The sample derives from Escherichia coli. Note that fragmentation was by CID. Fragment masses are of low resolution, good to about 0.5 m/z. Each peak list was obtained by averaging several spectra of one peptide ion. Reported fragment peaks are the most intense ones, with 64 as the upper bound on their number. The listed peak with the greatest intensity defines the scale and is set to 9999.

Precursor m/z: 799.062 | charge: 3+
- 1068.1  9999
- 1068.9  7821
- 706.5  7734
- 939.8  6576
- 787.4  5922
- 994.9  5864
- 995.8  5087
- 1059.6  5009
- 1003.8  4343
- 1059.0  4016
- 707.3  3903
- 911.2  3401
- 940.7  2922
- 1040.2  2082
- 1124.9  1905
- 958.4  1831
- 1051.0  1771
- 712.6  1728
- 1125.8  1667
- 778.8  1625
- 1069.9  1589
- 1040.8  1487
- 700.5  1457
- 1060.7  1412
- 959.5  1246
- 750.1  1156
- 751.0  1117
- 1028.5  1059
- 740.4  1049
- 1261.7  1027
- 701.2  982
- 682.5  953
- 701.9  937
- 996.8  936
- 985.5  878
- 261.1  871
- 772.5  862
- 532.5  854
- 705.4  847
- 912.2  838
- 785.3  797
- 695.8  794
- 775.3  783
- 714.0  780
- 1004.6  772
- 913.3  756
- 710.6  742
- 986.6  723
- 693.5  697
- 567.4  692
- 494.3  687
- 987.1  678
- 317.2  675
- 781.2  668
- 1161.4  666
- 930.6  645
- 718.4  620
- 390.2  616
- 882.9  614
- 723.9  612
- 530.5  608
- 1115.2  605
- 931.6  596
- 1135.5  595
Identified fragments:
261.1 b2
317.2 y3
390.2 b3
530.5 y9^2+
567.4 y5
682.5 y6
740.4 y13^2+
750.1 y20^3+
911.2 y16^2+
930.6 y17-H2O^2+
939.8 y17^2+
958.4 y8
959.5 y8 M+1
1003.8 y18^2+
1040.2 b18^2+
1059.6 y9
1060.7 y9 M+1
1068.1 y19^2+
1124.9 y20^2+ or b20^2+
1261.7 y11
Putative IDs: {"FLEQGGFHAFTTTFEDLHGLK": "99%"}
PTMs: none
Elemental formula: C112H159N27O32
Explained intensity: 37%
Source protein: L-arabinose isomerase (araA, P08202)
Protein's organism: Escherichia coli
Residues whose order the peaks leave open: G6-H8, A9-F10, F14-E15, L17-H18, G19-K21